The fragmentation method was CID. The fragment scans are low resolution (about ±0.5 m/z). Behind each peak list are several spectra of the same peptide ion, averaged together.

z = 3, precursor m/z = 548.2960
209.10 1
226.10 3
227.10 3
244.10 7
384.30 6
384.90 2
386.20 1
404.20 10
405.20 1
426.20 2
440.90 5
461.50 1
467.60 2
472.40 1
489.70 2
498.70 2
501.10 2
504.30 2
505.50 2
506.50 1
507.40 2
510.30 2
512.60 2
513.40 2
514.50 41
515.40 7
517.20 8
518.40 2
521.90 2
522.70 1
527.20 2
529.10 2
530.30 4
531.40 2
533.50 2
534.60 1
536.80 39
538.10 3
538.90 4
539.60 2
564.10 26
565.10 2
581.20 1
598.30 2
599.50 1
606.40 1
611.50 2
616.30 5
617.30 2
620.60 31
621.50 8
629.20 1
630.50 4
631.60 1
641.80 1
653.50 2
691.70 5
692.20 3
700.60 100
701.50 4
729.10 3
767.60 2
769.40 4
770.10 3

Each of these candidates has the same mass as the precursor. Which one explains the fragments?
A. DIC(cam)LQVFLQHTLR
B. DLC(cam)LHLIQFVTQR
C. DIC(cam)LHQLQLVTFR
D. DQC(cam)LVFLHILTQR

The answer is DQC(cam)LVFLHILTQR, option D. The number of matched b and y ions is 5 for A, 2 for B, 5 for C and 13 for D.

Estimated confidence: firm, 99%
Peak annotations: 226.10 b2-H2O, 244.10 b2, 384.30 y6++, 404.20 y3, 405.20 y3 M+1, 440.90 y7++, 507.40 b8++, 514.50 y8++, 517.20 b4, 564.10 y9++ or b9++, 616.30 b5, 617.30 b5 M+1, 620.60 y10++ or b10++, 630.50 y5, 631.60 y5 M+1, 700.60 y11++, 767.60 y6